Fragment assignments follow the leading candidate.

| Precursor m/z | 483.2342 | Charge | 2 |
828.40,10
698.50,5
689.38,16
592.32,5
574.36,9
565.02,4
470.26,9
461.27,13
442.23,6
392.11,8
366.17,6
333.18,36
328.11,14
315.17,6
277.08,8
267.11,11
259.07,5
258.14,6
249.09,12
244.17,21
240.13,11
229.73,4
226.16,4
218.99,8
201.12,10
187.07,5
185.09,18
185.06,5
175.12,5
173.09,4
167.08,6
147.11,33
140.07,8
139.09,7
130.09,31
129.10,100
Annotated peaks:
y(1)-H2O	129.10
y(1)-NH3	130.09
y(1)	147.11
a(2)	249.09
y(2)-H2O	258.14
b(2)-H2O	259.07
b(2)	277.08
y(3)-H2O	315.17
b(3)-CH4SO	328.11
y(3)	333.18
b(3)	392.11
y(4)	461.27
y(5)	574.36
y(6)	689.38
Peptide candidates:
1) M(ox)EDLKGEK [confident, 99%]
Precursor mass error: +0.3 ppm | Protein match: Hydrophobic surface binding protein A-domain-containing protein (ALT_0314, A0AAN6BRX2) | Protein positions: 129-136 | Neutral mass: 964.454 Da | Peptide ends: one end was not made by the enzyme

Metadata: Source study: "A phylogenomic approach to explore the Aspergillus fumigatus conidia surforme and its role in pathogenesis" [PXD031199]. Conditions of this sample: material: conidial surface peptides (trypsin shaving); medium: potato dextrose agar. Digestion protease: trypsin. MS/MS acquired on Q Exactive HF.